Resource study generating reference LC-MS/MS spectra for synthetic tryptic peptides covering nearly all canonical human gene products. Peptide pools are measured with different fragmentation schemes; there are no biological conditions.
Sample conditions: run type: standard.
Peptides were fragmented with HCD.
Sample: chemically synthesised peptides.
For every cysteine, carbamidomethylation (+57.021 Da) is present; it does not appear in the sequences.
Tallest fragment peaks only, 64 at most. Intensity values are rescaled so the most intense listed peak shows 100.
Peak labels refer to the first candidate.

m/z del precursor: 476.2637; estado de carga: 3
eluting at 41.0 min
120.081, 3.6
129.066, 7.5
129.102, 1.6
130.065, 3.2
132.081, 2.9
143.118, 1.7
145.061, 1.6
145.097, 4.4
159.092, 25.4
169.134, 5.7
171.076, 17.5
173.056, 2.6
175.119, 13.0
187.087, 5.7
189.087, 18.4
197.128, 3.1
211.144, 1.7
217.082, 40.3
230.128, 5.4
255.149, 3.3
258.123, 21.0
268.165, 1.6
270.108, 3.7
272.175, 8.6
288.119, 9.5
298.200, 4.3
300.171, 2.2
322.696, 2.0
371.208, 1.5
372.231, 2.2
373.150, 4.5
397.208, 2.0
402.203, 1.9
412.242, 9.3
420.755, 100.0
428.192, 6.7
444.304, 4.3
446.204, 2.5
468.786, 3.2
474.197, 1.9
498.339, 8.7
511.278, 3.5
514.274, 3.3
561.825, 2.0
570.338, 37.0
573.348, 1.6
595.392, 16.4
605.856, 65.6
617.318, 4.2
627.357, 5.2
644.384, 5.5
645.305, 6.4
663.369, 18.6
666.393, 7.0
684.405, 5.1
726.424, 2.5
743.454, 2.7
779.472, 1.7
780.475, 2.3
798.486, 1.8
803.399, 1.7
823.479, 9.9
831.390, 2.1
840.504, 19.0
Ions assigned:
| m/z | ion |
|---|---|
| 175.119 | y1+ +R |
| 444.304 | y3+ +LR |
| 573.348 | y4+ +E |
| 644.384 | y5+ +A |
| 322.696 | y5++ |
| 743.454 | y6+ +V |
| 372.231 | y6++ |
| 840.504 | y7+ +P |
| 420.755 | y7++ |
| 570.338 | y9++ +WL |
| 605.856 | y10++ +A |
| 663.369 | y11++ +D |
| 217.082 | b2+ +TD |
| 288.119 | b3+ +A |
| 474.197 | b4+ +W |
| 627.357 | y5-NH3+ |
| 726.424 | y6-NH3+ |
| 823.479 | y7-NH3+ |
| 412.242 | y7-NH3++ |
| 468.786 | y8-NH3++ |
| 561.825 | y9-NH3++ |
| 270.108 | b3-H2O+ |
| 189.087 | a2+ |
| 446.204 | a4+ |
| 169.134 | internal PV-CO |
| 197.128 | internal PV |
| 211.144 | internal LP |
| 230.128 | internal AW-CO |
| 258.123 | internal AW |
| 268.165 | internal PVA |
| 272.175 | internal WL-CO |
| 300.171 | internal WL |
| 371.208 | internal AWL |
| 373.150 | internal DAW |
| 397.208 | internal PVAE |
| 666.393 | internal PVAELR |
| 159.092 | imm(W) |
Top candidate: TDAWLPVAELRR
Estimated confidence: 99%
Chemical formula: C64H103N19O18 | Intensity explained: 79% | Neutral mass: 1425.769 Da | Residues whose order the peaks leave open: L10-R11